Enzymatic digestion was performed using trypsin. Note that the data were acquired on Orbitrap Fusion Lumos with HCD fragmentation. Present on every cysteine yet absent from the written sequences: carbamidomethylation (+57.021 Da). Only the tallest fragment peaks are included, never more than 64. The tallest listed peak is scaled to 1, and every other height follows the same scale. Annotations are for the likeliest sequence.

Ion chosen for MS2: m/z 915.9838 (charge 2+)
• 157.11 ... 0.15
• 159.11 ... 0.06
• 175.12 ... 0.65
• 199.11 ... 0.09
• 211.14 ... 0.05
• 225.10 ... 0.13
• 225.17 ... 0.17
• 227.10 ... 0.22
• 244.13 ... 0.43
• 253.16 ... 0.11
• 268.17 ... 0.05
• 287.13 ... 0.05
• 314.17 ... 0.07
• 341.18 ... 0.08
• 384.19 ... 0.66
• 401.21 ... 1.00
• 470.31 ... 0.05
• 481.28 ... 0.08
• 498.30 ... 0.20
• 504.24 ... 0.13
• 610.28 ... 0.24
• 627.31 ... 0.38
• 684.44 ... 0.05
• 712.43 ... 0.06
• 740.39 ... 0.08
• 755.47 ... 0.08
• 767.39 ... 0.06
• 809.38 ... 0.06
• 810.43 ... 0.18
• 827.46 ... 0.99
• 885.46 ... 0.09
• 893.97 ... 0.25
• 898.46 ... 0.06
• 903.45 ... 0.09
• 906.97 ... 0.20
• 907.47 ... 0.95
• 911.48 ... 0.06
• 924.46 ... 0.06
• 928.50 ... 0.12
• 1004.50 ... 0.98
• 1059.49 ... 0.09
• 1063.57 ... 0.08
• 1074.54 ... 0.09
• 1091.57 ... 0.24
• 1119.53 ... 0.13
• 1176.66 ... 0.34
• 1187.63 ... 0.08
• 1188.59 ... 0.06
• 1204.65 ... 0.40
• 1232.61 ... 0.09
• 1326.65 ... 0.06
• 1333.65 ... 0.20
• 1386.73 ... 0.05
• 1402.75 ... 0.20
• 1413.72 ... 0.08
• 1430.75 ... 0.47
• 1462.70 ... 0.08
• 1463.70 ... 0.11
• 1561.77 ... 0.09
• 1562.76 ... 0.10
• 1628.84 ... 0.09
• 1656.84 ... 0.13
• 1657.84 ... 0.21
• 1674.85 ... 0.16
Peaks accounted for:
y_3: 401.21
b_7: 827.46
y_8: 1004.50
precursor-17^2: 907.47
y_3-17: 384.19
y_1: 175.12
b_12: 1430.75
b_10: 1204.65
y_5: 627.31
a_10: 1176.66
b_9: 1091.57
y_5-17: 610.28
int(PE): 227.10
y_14-17: 1657.84
y_11: 1333.65
precursor-18^2: 906.97
a_12: 1402.75
b_4: 498.30
b_7-17: 810.43
y_14: 1674.85
y_1-18: 157.11
b_14: 1656.84
y_9: 1119.53
b_8: 928.50
y_12 isotope: 1463.70
b_2-17: 253.16
y_13 isotope: 1562.76
a_14: 1628.84
y_10: 1232.61
y_13: 1561.77
int(PE-28): 199.11
b_9-17: 1074.54
y_7: 903.45
b_10-17: 1187.63
y_6: 740.39
b_12-17: 1413.72
a_9: 1063.57
y_12: 1462.70
b_4-17: 481.28
b_8-17: 911.48
b_6: 712.43
a_4: 470.31
y_2-17: 287.13
int(IP): 211.14
a_6: 684.44
Best match: RLVETLDTYIPEPER
How sure: very high
Precursor mass error: +0.4 ppm
Intensity explained: 84%
Bond coverage: 12 of 14
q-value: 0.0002
Measured neutral mass: 1829.953 Da